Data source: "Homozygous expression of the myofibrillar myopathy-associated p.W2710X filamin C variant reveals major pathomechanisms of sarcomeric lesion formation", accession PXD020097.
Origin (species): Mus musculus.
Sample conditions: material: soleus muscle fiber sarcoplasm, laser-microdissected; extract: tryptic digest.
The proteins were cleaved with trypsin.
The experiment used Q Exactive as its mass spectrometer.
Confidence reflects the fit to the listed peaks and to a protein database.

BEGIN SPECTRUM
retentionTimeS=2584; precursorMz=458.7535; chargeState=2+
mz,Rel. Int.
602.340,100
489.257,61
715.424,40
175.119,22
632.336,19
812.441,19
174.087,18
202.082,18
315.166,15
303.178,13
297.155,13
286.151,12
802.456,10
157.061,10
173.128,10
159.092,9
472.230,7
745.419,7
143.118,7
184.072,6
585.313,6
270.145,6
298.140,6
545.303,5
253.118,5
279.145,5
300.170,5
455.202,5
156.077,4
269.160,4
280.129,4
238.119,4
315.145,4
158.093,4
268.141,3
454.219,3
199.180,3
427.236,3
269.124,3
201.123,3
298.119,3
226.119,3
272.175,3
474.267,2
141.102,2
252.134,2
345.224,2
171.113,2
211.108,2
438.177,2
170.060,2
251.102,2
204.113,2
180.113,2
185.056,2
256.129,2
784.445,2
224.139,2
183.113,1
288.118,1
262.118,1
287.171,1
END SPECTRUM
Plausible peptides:
  NSILWQR - 99%
Monoisotopic mass: 915.4926 Da
Mass error: -0.2 ppm
Share of listed intensity explained: 72%
Bond coverage: 6 of 6
Species: Mus musculus
Observed mass: 915.492 Da
Peak identities: 175.119 [y1 +R]; 303.178 [y2 +Q]; 489.257 [y3 +W]; 602.340 [y4 +L]; 715.424 [y5 +I]; 802.456 [y6 +S]; 202.082 [b2 +NS]; 315.166 [b3 +I]; 158.093 [y1-NH3]; 286.151 [y2-NH3]; 472.230 [y3-NH3]; 585.313 [y4-NH3]; 784.445 [y6-H2O]; 184.072 [b2-H2O]; 185.056 [b2-NH3]; 297.155 [b3-H2O]; 298.140 [b3-NH3]; 174.087 [a2]; 287.171 [a3]; 173.128 [SI-CO internal]; 183.113 [SI-H2O internal]; 201.123 [SI internal]; 272.175 [LW-CO internal]; 300.170 [LW internal]; 315.145 [WQ internal]; 159.092 [imm W]
Probable co-eluting peptide: GLLSAEVAR/2 at m/z 458.27, with 171.113 [b2]; 345.224 [y3]; 474.267 [y4]; 545.303 [y5]; 632.336 [y6]; 745.419 [y7]